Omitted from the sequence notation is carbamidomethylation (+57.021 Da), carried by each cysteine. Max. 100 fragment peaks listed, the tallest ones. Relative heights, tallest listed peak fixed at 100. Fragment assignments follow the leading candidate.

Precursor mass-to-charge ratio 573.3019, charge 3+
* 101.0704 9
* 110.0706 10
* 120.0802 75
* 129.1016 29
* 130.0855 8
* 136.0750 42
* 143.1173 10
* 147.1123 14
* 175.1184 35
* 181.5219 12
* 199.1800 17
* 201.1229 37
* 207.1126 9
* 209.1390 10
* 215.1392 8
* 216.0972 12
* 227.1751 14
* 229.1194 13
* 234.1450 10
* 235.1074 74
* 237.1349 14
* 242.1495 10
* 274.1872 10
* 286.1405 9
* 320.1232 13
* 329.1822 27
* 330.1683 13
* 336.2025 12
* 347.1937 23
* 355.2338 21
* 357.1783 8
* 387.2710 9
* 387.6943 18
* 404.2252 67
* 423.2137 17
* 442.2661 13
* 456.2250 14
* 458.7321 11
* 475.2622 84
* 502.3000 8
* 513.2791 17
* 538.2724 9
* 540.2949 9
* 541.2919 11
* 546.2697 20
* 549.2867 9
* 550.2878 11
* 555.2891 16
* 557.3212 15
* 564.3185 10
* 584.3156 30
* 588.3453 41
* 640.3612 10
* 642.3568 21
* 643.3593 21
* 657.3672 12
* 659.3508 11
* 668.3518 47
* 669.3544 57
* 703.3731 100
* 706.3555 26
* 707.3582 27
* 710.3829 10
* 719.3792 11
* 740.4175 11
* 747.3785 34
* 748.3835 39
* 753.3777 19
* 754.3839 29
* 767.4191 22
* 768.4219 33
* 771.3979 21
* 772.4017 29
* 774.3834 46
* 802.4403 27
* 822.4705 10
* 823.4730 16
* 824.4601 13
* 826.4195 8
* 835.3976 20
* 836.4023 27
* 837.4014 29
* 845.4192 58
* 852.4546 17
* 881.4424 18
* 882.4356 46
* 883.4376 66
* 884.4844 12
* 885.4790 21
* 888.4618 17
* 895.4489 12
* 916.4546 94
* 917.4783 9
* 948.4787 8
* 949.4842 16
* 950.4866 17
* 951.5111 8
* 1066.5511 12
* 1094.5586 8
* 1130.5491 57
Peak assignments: 175.1184 is y1 +R, 404.2252 is y4 +GTA, 475.2622 is y5 +A, 588.3453 is y6 +I, 703.3731 is y7 +D, 802.4403 is y8 +V, 643.3593 is y13²⁺, 546.2697 is b4, 659.3508 is b5 +L, 774.3834 is b6 +D, 387.6943 is b6²⁺, 845.4192 is b7 +A, 423.2137 is b7²⁺, 916.4546 is b8 +A, 458.7321 is b8²⁺, 1130.5491 is b10 +VD, 710.3829 is b6-CH4SO, 852.4546 is b8-CH4SO, 1066.5511 is b10-CH4SO, 888.4618 is a8, 242.1495 is int AAV, 286.1405 is int AVD, 357.1783 is int DAAV
Candidate peptides:
1. REM(ox)ILDAAVDIAGTAR - near certain
Modified residues: oxidation on M3
Calculated mass: 1716.8829 Da
Mass error: +0.6 ppm
Explained intensity: 34%
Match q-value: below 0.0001
Source protein: Water stress and hypersensitive response domain-containing protein (KIW84_074402, A0A9D5A0G8)
Species: Pisum sativum
Measured neutral mass: 1716.884 Da
Residues whose order the peaks leave open: R1-M3, G13-A15
Probable second peptide in the scan: HVVFGQVLEGM(ox)DIVR, charge 3, m/z 572.30; its peaks: 237.1349 is b2, 274.1872 is y2, 336.2025 is b3, 387.2710 is y3, 502.3000 is y4, 540.2949 is b5, 668.3518 is b6, 706.3555 is y6, 767.4191 is b7, 835.3976 is y7, 948.4787 is y8

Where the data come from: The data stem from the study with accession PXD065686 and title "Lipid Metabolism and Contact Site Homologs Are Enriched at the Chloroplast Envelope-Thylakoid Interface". Taxonomy: Lathyrus oleraceus. Sample details: material: chloroplast membrane fraction; extract: sucrose gradient membrane fraction, in-gel tryptic digest. The digestion used trypsin. Tandem mass spectra were obtained on Orbitrap Eclipse.